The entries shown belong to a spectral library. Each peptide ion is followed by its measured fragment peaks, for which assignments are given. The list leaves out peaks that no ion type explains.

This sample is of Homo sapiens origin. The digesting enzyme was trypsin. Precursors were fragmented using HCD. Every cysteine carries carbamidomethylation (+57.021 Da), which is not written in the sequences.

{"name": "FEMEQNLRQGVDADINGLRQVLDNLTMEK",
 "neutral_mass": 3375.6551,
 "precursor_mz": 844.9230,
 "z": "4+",
 "mz_array": [1034.191, 249.123, 277.118, 990.517, 947.500, 1023.023, 872.475, 966.006, 829.432, 735.371, 1077.204, 965.507, 904.804, 829.096, 815.929, 508.245, 407.196, 1101.072, 866.795, 929.993, 261.092, 258.145, 276.156, 772.386, 408.158, 963.479, 233.096, 1156.579, 850.401, 1048.475, 524.746, 608.282],
 "intensity_array": [100, 77, 66, 42, 34, 29, 25, 23, 20, 19, 19, 18, 15, 11, 10, 10, 10, 9, 8, 8, 7, 7, 7, 6, 6, 5, 5, 4, 4, 4, 4, 3],
 "ion": ["y27^3+", "a2", "b2", "y26^3+", "y25^3+", "y18^2+", "y15^2+", "y17^2+ 13C", "y22^3+ 13C", "y6", "y28^3+", "y17^2+", "y24^3+", "y22^3+", "y14^2+", "y4", "y3", "y20^2+", "y23^3+", "y16^2+", "EM internal", "y2-18", "y2", "b20^3+", "b3", "y8", "TM internal", "y21-17^2+", "y7", "b8", "b8^2+", "b10-18^2+"]}
Match probability: 99%

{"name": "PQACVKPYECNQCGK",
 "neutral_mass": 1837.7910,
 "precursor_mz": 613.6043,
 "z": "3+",
 "mz_array": [1155.450, 807.347, 226.119, 1055.518, 129.103, 578.235, 297.156, 607.930, 895.346, 871.386, 364.168, 1058.406, 232.076, 862.872, 228.170],
 "intensity_array": [100, 55, 44, 40, 31, 28, 17, 17, 17, 14, 13, 13, 13, 9, 7],
 "ion": ["y9", "y13^2+", "b2", "b9-18", "y1-18", "y9^2+", "b3", "parent-17^3+", "y7", "y14^2+", "y3", "y8", "AC internal", "y14-17^2+", "VK internal"]}
Match probability: 99%